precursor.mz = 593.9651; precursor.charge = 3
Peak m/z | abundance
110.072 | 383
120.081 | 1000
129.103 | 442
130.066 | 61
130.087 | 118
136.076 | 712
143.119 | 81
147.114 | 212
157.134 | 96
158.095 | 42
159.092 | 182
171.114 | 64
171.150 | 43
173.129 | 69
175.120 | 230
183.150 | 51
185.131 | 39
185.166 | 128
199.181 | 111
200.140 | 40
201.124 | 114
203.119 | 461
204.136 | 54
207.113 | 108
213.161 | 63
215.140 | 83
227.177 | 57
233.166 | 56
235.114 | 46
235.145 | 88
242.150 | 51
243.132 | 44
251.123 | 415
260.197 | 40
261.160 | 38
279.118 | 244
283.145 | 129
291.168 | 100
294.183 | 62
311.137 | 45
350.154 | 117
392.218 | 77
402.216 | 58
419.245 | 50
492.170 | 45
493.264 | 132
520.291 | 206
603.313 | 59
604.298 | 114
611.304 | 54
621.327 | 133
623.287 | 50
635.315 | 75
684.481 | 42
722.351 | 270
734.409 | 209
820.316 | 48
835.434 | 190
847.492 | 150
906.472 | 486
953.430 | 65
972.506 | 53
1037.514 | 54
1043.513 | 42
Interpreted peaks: 147.114 = y1 +K; 204.136 = y2 +G; 291.168 = y3 +S; 392.218 = y4 +T; 493.264 = y5 +T; 621.327 = y6 +Q; 734.409 = y7 +L; 847.492 = y8 +I; 311.137 = b2 +FY; 820.316 = b7; 129.103 = y1-18; 130.087 = y1-17; 603.313 = y6-18; 604.298 = y6-17; 283.145 = a2; 120.081 = imm. F; 136.076 = imm. Y
ID: FYSGDSYIILQTTSGK
Probability correct: 0.99
Elemental formula: C81H122N18O27 | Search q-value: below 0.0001 | Neutral mass: 1778.873 Da | Residues whose order the peaks leave open: F1-Y2, S3-Y7

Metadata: The enzyme used for digestion was trypsin. Fragmentation technique: HCD.